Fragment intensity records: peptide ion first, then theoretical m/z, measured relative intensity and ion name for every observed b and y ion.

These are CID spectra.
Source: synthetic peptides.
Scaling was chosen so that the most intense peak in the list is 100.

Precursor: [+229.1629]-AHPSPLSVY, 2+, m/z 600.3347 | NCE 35
[
182.08[3] = y1+
281.15[3] = y2+
301.21[4] = b1+
311.68[2] = b4++
360.21[2] = b5++
368.18[2] = y3+
416.75[49] = b6++
438.27[22] = b2+
460.26[34] = b7++
481.27[1] = y4+
509.80[100] = b8++
535.32[3] = b3+
578.32[32] = y5+
622.35[25] = b4+
665.35[3] = y6+
762.40[18] = y7+
832.49[7] = b6+
919.52[2] = b7+
1018.59[1] = b8+
]

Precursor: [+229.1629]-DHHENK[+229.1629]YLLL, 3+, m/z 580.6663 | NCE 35
[
245.19[8] = y2+
310.16[16] = b3++
345.20[76] = b1+
374.68[20] = b4++
431.70[16] = b5++
439.80[16] = y5++
482.26[36] = b2+
521.33[12] = y4+
561.34[8] = y7++
610.33[20] = b6++
619.32[16] = b3+
629.87[32] = y8++
691.86[16] = b7++
698.40[100] = y9++
748.36[32] = b4+
804.95[8] = b9++
878.59[8] = y5+
992.63[16] = y6+
1121.68[8] = y7+
]

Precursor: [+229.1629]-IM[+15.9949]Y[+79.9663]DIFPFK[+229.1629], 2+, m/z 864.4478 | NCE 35
[
343.25[11] = b1+
376.28[17] = y1+
490.29[4] = b2+
523.34[3] = y2+
619.81[5] = y7++
620.40[100] = y3+
733.32[8] = b3+
767.47[25] = y4+
848.35[35] = b4+
880.55[34] = y5+
961.43[15] = b5+
995.58[3] = y6+
1108.50[52] = b6+
1238.61[4] = y7+
1352.62[8] = b8+
1385.64[7] = y8+
]

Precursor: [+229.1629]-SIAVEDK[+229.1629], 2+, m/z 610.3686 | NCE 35
[
317.20[25] = b1+
376.28[100] = y1+
430.29[22] = b2+
491.30[80] = y2+
501.32[37] = b3+
600.39[26] = b4+
620.35[25] = y3+
719.41[26] = y4+
729.43[27] = b5+
790.45[40] = y5+
844.46[90] = b6+
903.53[16] = y6+
]